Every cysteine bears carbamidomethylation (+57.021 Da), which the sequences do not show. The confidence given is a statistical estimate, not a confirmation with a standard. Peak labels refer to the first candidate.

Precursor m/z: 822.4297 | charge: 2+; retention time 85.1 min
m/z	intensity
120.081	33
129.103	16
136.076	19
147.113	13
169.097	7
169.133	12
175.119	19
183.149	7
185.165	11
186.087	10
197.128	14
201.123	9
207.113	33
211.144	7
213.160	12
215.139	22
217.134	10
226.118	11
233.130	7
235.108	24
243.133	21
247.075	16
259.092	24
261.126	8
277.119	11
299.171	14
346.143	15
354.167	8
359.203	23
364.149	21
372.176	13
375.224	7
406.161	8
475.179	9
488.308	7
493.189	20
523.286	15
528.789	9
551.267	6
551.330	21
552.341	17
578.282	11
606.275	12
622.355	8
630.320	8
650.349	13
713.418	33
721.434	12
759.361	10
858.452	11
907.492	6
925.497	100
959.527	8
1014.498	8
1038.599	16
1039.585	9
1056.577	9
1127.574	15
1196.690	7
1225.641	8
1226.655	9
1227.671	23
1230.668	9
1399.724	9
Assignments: immonium F = 120.081; y1-H2O = 129.103; y1 = 147.113; a2 = 207.113; internal-GPA = 226.118; b2 = 235.108; b3-H2O = 346.143; internal-EEL-H2O = 354.167; b3 = 364.149; internal-EEL = 372.176; y3 = 375.224; internal-FEE = 406.161; b4-H2O = 475.179; y4 = 488.308; b4 = 493.189; a5 = 578.282; b5 = 606.275; y7 = 713.418; y9-H2O = 907.492; y9 = 925.497
Top candidate: SFEELLPDGPALVEK (prob. 0.99)
Molecular formula: C75H118N16O25; Error: -0.3 ppm; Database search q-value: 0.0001; Organism: Phaeocystis antarctica; Observed mass: 1642.845 Da; Stretches of unproven order: S1-F2, P7-D8, G9-A11, V13-E14

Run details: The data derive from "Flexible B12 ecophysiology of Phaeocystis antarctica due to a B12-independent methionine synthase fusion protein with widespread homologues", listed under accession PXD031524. Sample source (organism): Phaeocystis antarctica. The study examines how the Antarctic haptophyte Phaeocystis antarctica responds to a matrix of iron and vitamin B12 conditions, testing whether it requires B12. Cultures were analysed by label-free shotgun proteomics with proteogenomics, which detected a B12-independent methionine synthase fusion protein (MetE-fusion). enzyme=trypsin. Instrument: Q Exactive.